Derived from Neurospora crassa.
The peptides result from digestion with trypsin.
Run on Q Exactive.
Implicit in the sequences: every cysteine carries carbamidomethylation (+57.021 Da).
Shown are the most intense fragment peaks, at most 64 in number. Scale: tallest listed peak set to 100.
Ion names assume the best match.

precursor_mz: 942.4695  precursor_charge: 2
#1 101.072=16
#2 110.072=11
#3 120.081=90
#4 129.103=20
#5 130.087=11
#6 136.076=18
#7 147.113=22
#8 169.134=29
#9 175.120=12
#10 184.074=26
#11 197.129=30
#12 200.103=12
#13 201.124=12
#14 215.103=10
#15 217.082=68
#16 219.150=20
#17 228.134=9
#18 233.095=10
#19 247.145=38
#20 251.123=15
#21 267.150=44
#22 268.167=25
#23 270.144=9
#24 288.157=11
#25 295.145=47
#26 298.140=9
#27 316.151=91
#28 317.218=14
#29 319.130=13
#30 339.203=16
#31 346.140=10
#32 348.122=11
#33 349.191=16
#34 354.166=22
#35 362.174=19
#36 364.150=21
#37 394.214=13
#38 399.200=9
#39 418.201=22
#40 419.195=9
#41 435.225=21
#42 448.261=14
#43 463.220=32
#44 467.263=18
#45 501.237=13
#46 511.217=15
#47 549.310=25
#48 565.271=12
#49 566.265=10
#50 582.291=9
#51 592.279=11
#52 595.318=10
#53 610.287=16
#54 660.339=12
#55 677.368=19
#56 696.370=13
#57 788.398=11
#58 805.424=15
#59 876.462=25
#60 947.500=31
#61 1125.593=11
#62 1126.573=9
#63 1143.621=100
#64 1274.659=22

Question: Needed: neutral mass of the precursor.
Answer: The neutral mass is 1882.924 Da, from (m/z − 1.00728) × 2.

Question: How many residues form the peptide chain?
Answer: It has 17 residues.

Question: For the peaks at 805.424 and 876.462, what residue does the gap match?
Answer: The gap is 71.038, which matches alanine (A), residue mass 71.037.

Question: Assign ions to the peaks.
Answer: 147.113 is y1, 317.218 is y3, 448.261 is y4, 549.310 is y5, 677.368 is y6, 805.424 is y7, 876.462 is y8, 947.500 is y9, 1143.621 is y11, 1274.659 is y12, 217.082 is b2, 316.151 is b3, 463.220 is b4, 610.287 is b5, 129.103 is y1-H2O, 130.087 is y1-NH3, 660.339 is y6-NH3, 788.398 is y7-NH3, 298.140 is b3-H2O, 592.279 is b5-H2O, 288.157 is a3, 435.225 is a4, 582.291 is a5, 169.134 is int. PV-CO, 197.129 is int. PV, 200.103 is int. AQ, 215.103 is int. DV, 219.150 is int. VF-CO, 233.095 is int. TM, 247.145 is int. VF, 267.150 is int. FF-CO, 268.167 is int. PVA, 295.145 is int. FF, 339.203 is int. PVAA, 362.174 is int. DVF, 394.214 is int. VFF, 399.200 is int. AAQQ, 467.263 is int. PVAAQ, 595.318 is int. PVAAQQ, 101.072 is immonium Q, 120.081 is immonium F

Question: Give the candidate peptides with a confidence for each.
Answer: TDVFFMPVAAQQTMGIK - 0.99

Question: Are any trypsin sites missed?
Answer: None.

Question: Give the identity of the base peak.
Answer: The ion y11 accounts for m/z 1143.621: the last 11 residues (PVAAQQTMGIK), charge 1+.

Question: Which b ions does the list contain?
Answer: b2, b3, b4 and b5.